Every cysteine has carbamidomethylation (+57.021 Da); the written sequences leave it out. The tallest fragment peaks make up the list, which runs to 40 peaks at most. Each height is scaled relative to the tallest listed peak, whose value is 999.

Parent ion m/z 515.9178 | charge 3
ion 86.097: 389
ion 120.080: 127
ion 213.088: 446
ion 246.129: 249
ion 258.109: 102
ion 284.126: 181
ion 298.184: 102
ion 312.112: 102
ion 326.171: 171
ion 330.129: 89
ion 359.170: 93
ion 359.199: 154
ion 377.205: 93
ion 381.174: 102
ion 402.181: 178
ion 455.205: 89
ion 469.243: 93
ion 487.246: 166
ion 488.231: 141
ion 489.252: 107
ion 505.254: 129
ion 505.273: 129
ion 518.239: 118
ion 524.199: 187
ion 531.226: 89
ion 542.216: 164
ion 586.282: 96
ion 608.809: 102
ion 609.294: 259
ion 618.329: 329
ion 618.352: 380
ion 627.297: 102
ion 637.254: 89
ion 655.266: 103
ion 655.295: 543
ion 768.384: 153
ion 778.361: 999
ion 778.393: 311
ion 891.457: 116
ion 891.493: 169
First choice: EEAPDILCLQETK (prob. 0.99)
Modified residues: only the fixed ones | Molecular formula: C65H108N16O25S | Calculated monoisotopic mass: 1544.7392 Da | Mass error: -4.9 ppm | Share of listed intensity explained: 67% | Cleavages seen: 7 of 12 | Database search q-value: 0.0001 | Protein match: DNA repair nuclease/redox regulator APEX1 (APEX1, P27695) | Protein's organism: Homo sapiens | Observed mass: 1544.732 Da | Residues the ladder does not order: E1-A3, P4-D5, E11-K13
Fragment ions:
Imm-L/I	86.10
internal-PD	213.09
internal-QE	258.11
internal-APD	284.13
internal-PDI	326.17
b3	330.13
y3-H2O	359.20
y3	377.21
y6-NH3++	381.17
internal-CLQ	402.18
y4-H2O	487.25
y4-NH3	488.23
y4	505.25
b5-H2O	524.20
internal-CLQE	531.23
b5	542.22
y10++	608.81
y5	618.35
a6	627.30
b6	655.30
b7	768.38
y6	778.36
y7	891.46

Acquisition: The sample comes from Homo sapiens. Conditions of this sample: strain: 201B7 induced pluripotent stem cell line (passage 32); material: cell lysate tryptic digest. Protease: trypsin. Source instrument: TripleTOF 5600.